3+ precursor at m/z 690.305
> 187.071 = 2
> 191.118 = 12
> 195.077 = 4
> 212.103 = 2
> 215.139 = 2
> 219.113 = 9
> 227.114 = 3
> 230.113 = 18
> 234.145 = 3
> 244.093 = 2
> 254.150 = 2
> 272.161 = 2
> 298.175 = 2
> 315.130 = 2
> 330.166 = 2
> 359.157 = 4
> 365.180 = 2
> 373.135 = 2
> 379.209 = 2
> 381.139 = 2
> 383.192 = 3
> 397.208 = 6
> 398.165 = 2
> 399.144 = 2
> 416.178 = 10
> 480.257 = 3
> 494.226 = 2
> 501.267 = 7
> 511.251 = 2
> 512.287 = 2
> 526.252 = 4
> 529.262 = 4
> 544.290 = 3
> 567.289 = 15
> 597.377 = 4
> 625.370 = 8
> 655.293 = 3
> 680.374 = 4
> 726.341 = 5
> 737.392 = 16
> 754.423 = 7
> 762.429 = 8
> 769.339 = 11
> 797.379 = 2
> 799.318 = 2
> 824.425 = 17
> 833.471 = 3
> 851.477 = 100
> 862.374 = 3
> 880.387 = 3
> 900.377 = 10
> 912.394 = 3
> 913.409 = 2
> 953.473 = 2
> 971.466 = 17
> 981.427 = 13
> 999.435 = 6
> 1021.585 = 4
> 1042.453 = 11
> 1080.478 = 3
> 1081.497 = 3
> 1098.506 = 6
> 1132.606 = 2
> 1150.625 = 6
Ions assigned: 191.118 a2, 1042.453 y9, 769.339 y6, 900.377 y7, 219.113 b2, 999.435 y17 2+, 397.208 y3, 526.252 y4, 655.293 y5, 862.374 b8-H2O, 1080.478 b10-H2O, 880.387 b8, 234.145 y2, 373.135 internal-NEE, 330.166 internal-LTD
Suggested sequence: AFLTDMSNFAAMNEEYSK
Match confidence: 99%
Formula: C90H133N21O31S2
Calculated mass: 2067.8918 Da
Share of listed intensity explained: 21%
Protein match: Uncharacterized protein (SMACR_08484, A0A8S9A3U1)
Termini: one end was not made by the enzyme
Order not shown by the fragments: L3-N8, S17-K18

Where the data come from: In terms of species, the sample is from Sordaria macrospora. The digest was prepared with trypsin.